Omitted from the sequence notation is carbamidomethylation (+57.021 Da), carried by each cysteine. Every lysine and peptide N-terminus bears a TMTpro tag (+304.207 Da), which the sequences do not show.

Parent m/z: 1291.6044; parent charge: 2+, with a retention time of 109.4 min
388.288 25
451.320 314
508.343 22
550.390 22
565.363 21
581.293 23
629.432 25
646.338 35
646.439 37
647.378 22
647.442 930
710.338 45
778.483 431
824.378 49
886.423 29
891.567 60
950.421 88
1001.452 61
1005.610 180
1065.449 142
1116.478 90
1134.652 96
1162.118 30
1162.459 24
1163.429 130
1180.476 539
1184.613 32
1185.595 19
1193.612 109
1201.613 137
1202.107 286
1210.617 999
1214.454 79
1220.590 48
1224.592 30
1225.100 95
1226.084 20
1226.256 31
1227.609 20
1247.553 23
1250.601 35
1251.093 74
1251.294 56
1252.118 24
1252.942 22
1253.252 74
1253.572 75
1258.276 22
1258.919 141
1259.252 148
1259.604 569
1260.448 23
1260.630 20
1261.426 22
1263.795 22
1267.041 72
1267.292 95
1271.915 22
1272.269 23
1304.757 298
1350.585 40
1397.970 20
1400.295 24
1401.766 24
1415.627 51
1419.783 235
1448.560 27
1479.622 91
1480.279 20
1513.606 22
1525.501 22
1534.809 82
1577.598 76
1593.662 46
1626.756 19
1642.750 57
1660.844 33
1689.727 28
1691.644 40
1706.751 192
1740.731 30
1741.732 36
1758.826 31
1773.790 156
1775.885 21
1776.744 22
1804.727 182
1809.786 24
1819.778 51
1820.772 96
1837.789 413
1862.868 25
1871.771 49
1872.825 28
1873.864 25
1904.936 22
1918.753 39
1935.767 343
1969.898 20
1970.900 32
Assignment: M(+15.99)EENGS(+79.97)DDGLENIMPVK
Confidence: 0.99
Modifications: oxidation on M1 and phosphorylation on S6
Formula: C92[13C]14H175N22[15N]4O41PS2
Monoisotopic mass: 2581.1938 Da
Precursor mass error: +0.2 ppm
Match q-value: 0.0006
Protein match: Putative E3 ubiquitin-protein ligase protein PFF1365c (PFF1365c, C6KTB7)
Protein's organism: Plasmodium falciparum
Stretches of unproven order: M1-E2, G5-S6, G9-L10
Peak annotations: 451.32: y1, 550.39: y2, 581.29: b2, 629.43: y3-H2O, 646.34: b3-CH4SO, 647.44: y3, 710.34: b3, 778.48: y4, 824.38: b4, 891.57: y5, 950.42: b6-H3PO4, 1005.61: y6, 1065.45: b7-H3PO4, 1134.65: y7, 1163.43: b7, 1180.48: b8-H3PO4, 1214.45: b8-CH4SO, 1259.60: precursor-CH4SO^2, 1260.45: b8-H2O, 1261.43: b8-NH3, 1304.76: y9, 1350.59: b10-H3PO4, 1401.77: y10-H2O, 1419.78: y10, 1448.56: b10, 1479.62: b11-H3PO4, 1513.61: b11-CH4SO, 1534.81: y11, 1577.60: b11, 1593.66: b12-H3PO4, 1660.84: y13-H3PO4, 1691.64: b12, 1706.75: b13-H3PO4, 1740.73: b13-CH4SO, 1741.73: b13-CH4SO iso1, 1758.83: y13, 1776.74: a13, 1804.73: b13, 1837.79: b14-H3PO4, 1871.77: b14-CH4SO, 1918.75: b14-NH3, 1935.77: b14

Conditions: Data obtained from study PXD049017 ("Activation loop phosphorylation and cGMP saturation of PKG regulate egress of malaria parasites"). The sample is from Plasmodium falciparum 3D7. Experimental condition: strain: 3D7; material: schizonts; treatment: compound 2 for 2 h then washout for 15 min; extract: phosphopeptides (SMOAC TiO2 and Fe-NTA), high pH reversed-phase fraction; tmt mix: PKG-GFP control, pkg T695A and pkg T695E lines (rapamycin treated), 3 biological x 2 technical replicates; fraction: 4. The peptides result from digestion with trypsin. Setup: Orbitrap Eclipse, CID.